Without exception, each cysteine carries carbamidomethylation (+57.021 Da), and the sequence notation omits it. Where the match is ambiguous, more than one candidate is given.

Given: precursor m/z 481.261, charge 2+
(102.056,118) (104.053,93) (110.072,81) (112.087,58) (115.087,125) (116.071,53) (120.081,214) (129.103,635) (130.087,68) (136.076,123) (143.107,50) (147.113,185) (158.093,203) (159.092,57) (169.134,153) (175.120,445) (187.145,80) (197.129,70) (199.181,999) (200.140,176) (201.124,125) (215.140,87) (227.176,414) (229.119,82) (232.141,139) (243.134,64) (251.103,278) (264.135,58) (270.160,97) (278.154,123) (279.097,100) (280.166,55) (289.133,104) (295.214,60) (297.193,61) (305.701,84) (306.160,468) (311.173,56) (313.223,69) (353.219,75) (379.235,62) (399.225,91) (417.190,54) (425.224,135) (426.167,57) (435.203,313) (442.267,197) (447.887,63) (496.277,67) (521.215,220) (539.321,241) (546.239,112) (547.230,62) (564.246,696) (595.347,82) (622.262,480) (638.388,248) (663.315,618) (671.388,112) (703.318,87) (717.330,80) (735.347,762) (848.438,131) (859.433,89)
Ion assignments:
mz,ion
199.181,a2
735.347,y6
622.262,y5
175.120,y1
227.176,b2
521.215,y4
158.093,y1-17
232.141,y2
848.438,y7
102.056,imm E
717.330,y6-18
112.087,imm R-17
Candidate peptides: {"LLLTCEGR": "99%"}
Chemical formula: C40H72N12O13S | Calculated monoisotopic mass: 960.5063 Da | Intensity explained: 35% | Backbone bonds with an ion: 6 of 7 | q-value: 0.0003 | Precursor neutral mass: 960.507 Da

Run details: The analysed material came from Salmo salar. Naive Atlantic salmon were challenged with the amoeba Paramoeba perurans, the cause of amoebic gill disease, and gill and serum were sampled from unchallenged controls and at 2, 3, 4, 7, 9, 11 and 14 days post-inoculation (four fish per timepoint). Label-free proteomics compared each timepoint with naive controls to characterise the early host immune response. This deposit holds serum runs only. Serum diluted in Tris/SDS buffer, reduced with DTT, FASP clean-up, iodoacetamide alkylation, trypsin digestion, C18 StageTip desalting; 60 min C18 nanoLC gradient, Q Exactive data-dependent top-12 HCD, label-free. Sample conditions: material: blood serum. The proteins had been digested by trypsin. Mass spectrometer: Q Exactive. Fragmentation method: HCD.